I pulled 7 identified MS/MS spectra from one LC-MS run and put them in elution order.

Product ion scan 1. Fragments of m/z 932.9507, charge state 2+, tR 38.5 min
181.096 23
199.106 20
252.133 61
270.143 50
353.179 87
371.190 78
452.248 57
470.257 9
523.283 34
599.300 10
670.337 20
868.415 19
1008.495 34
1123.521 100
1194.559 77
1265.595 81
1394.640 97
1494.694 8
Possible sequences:
1. PTATVEAAN(+0.98)EQLDNYVK at M+1: 0.90
Observed mass: 1863.887 Da (M+1 peak)
Peaks accounted for:
523.283: y4
1008.495: y8
1123.521: y9
1194.559: y10
1265.595: y11
1394.640: y12
199.106: b2
270.143: b3
371.190: b4
470.257: b5
599.300: b6
670.337: b7
181.096: b2-H2O
252.133: b3-H2O
353.179: b4-H2O
452.248: b5-H2O

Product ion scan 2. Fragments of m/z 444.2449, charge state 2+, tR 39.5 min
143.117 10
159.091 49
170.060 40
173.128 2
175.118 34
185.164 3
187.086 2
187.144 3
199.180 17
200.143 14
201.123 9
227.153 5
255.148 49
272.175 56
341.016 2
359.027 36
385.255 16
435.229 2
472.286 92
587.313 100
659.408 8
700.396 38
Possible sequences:
1. WLDSPIR at M+1: 0.99
Observed mass: 886.475 Da (M+1 peak)
Peaks accounted for:
175.118: y1
385.255: y3
472.286: y4
587.313: y5
700.396: y6
272.175: a2
435.229: precursor-NH3++
159.091: imm. W

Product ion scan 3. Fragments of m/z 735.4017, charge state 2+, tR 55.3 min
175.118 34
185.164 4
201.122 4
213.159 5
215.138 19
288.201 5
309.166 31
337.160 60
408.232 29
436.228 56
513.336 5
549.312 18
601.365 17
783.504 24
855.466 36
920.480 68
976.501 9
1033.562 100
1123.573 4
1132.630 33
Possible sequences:
1. AAGHVLGFDEIALR at M+1: 0.90
Observed mass: 1468.789 Da (M+1 peak)
Peaks accounted for:
175.118: y1
288.201: y2
601.365: y5
920.480: y8
1033.562: y9
1132.630: y10
337.160: b4
436.228: b5
549.312: b6
309.166: a4
408.232: a5
185.164: int VL-CO
213.159: int VL

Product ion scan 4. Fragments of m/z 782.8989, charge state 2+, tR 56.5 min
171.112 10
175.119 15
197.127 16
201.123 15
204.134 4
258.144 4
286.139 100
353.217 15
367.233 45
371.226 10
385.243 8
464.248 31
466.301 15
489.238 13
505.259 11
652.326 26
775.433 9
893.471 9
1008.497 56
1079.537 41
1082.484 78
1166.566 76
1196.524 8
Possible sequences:
1. GDLLSAN(+0.98)GAIFTAQ(+0.98)GK: 0.98
Observed mass: 1563.783 Da
Peaks accounted for:
204.134: y2
505.259: y5
652.326: y6
893.471: y9
1008.497: y10
1079.537: y11
1166.566: y12
286.139: b3
258.144: a3
201.123: int LS
385.243: int LLSA

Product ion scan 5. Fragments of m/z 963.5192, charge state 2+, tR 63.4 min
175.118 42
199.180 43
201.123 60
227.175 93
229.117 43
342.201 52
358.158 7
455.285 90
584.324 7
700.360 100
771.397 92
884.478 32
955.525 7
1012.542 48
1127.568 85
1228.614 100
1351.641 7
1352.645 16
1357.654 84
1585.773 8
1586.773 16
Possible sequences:
1. LLIDIETN(+0.98)GAIAPEEAVR at M+1: 0.90
Observed mass: 1925.024 Da (M+1 peak)
Peaks accounted for:
175.118: y1
700.360: y6
771.397: y7
884.478: y8
955.525: y9
1012.542: y10
1127.568: y11
1228.614: y12
1357.654: y13
1585.773: y15
227.175: b2
455.285: b4
199.180: a2
201.123: int ID-CO
229.117: int ID
342.201: int LID
358.158: int DIE
1586.773: y15 isotope

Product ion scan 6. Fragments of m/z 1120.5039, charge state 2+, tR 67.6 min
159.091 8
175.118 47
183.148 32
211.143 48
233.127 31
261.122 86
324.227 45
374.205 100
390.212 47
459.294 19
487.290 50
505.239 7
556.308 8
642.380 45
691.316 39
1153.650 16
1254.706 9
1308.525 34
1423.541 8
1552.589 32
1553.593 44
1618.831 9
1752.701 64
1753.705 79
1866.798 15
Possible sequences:
1. YPIISIEDGMAENDWDGWK at M+1: 0.99
Observed mass: 2238.993 Da (M+1 peak)
Peaks accounted for:
390.212: y3
505.239: y4
691.316: y5
1308.525: y11
1423.541: y12
1552.589: y13
1752.701: y15
261.122: b2
374.205: b3
487.290: b4
556.308: b5-H2O
233.127: a2
459.294: a4
183.148: int PI-CO
211.143: int PI
324.227: int PII
159.091: imm. W
1553.593: y13 isotope
1753.705: y15 isotope

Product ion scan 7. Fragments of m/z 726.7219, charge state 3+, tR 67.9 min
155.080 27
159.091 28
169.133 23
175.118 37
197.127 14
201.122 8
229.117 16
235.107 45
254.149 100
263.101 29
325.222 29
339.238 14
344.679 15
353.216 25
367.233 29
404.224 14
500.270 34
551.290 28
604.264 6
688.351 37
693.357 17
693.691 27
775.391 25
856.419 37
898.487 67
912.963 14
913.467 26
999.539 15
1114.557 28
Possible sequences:
1. VPGVIYSSFLDTPIHFAASR at M+1: 0.99
Observed mass: 2177.144 Da (M+1 peak)
Peaks accounted for:
175.118: y1
404.224: y4
551.290: y5
688.351: y6
344.679: y6++
898.487: y8
999.539: y9
500.270: y9++
1114.557: y10
856.419: y15++
912.963: y16++
693.357: y19+++
197.127: b2
254.149: b3
353.216: b4
169.133: a2
325.222: a4
155.080: int PG
201.122: int LD-CO
229.117: int LD
235.107: int SF
367.233: int PGVI
693.691: y19+++ isotope
913.467: y16++ isotope

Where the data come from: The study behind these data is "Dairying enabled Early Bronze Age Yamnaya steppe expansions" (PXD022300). Sample conditions: organism: Homo sapiens; material: dental calculus (ancient). Proteolytic enzyme: trypsin. These spectra were measured on Q Exactive HF.